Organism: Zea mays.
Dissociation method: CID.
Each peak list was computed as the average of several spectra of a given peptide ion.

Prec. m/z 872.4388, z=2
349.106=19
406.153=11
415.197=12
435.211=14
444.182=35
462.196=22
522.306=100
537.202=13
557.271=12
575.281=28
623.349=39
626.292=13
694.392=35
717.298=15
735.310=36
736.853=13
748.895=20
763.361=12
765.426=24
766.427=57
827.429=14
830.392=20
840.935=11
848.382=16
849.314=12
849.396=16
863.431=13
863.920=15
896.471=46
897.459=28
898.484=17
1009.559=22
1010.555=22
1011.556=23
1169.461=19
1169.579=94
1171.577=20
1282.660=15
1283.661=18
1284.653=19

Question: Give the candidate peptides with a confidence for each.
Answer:
1. C(+57.02)STIIC(+57.02)LMAATPLHR	99%

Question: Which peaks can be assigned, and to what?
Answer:
349.106  b3
444.182  b4-H2O
462.196  b4
522.306  y4
557.271  b5-H2O
575.281  b5
623.349  y5
694.392  y6
717.298  b6-H2O
735.310  b6
748.895  y13^2
765.426  y7
830.392  b7-H2O
848.382  b7
849.396  b7+i
863.431  prec-H2O^2
863.920  prec-NH3^2
896.471  y8
897.459  y8+i
1009.559  y9
1010.555  y9+i
1011.556  y9+2i
1169.579  y10
1282.660  y11
1283.661  y11+i
1284.653  y11+2i